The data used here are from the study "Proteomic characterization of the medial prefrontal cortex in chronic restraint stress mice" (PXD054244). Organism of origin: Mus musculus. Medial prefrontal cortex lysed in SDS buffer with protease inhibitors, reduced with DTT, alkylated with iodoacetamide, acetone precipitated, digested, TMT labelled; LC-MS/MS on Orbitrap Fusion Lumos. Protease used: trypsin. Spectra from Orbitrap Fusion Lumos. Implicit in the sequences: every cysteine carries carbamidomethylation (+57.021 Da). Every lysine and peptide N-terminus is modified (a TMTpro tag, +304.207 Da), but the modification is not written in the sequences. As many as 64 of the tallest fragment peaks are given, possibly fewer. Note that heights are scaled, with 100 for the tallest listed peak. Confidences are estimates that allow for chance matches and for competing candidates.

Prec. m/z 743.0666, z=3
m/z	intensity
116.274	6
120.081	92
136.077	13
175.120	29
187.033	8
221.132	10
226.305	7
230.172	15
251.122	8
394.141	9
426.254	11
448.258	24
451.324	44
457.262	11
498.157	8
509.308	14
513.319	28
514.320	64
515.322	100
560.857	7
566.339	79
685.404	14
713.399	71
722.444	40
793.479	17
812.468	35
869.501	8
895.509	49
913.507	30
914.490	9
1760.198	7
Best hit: GFGFVTFMDQAGVDK [99%]
PTMs: only the fixed ones
Monoisotopic mass: 2226.1640 Da
Precursor mass error: +6.3 ppm
Backbone bonds with an ion: 7 of 14
Source protein: RNA-binding protein Musashi homolog 1 (Msi1, Q61474)
Protein positions: 62-76
Residues the ladder does not order: G1-F2, G3-F4, F7-Q10, G12-D14
What each peak is: F immonium (120.08), b4 (713.40), b6-H2O (895.51), y1 (451.32), y4 (722.44), b5 (812.47), b6 (913.51), y5 (793.48), b2 (509.31), a4 (685.40)